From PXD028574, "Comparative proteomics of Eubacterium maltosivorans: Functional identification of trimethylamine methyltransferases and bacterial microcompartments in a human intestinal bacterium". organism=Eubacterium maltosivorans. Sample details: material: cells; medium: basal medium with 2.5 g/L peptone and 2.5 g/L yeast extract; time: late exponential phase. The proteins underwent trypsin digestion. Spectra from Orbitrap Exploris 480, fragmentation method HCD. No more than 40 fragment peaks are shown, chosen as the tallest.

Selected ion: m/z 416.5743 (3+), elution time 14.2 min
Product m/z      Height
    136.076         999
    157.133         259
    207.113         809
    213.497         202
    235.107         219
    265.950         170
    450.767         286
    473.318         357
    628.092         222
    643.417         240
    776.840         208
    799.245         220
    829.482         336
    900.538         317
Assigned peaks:
473.318: y4
643.417: y6 +GI
829.482: y8 +GE
900.538: y9 +A
450.767: y9++
235.107: b2 +AY
207.113: a2
136.076: immonium Y
Proposed peptide: AYLAGEGIAVRK
Confidence in the match: probable, 90%
Mods: none | Molecular formula: C56H94N16O16 | Calculated mass: 1246.7034 Da | Bonds covered: 5 of 11 | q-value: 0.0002 | Protein match: Imidazole glycerol phosphate synthase subunit HisF (hisF, A0A4P9C999) | Position in protein: 240-251 | Organism: Eubacterium maltosivorans | Measured neutral mass: 1246.701 Da | Residues the ladder does not order: A1-Y2, G5-E6, G7-I8, A9-K12